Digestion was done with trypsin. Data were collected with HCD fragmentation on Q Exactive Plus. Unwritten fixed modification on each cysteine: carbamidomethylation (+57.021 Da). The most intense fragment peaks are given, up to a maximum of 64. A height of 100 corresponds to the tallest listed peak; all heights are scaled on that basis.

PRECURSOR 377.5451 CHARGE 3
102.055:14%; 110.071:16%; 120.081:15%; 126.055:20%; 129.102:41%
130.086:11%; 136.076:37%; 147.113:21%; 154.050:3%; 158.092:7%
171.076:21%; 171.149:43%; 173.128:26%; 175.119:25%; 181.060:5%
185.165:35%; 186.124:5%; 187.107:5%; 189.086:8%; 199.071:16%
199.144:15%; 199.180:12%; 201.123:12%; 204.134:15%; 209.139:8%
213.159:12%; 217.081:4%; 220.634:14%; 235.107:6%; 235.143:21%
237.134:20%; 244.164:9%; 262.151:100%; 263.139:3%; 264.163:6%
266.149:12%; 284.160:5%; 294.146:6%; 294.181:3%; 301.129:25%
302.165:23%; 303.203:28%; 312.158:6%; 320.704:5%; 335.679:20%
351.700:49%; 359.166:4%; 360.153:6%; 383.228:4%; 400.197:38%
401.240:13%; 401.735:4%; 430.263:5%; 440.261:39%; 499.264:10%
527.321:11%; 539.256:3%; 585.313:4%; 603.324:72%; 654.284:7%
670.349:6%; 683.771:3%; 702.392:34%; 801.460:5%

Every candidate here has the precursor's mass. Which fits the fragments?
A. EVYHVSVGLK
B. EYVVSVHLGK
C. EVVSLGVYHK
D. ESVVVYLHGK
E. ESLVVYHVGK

E: ESLVVYHVGK.

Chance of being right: 0.99
Peaks accounted for: a1+ (102.06), imm(H) (110.07), y1-H2O+ (129.10), y1-NH3+ (130.09), imm(Y) (136.08), y1+ (147.11), y2-H2O+ (186.12), y2-NH3+ (187.11), a2+ (189.09), b2-H2O+ (199.07), y2+ (204.13), b2+ (217.08), y4++ (220.63), y5++ (302.17), y3+ (303.20), b3-H2O+ (312.16), y6++ (351.70), VYH internal (400.20), y4+ (440.26), VVYH internal (499.26), y5+ (603.32), y6+ (702.39), y7+ (801.46)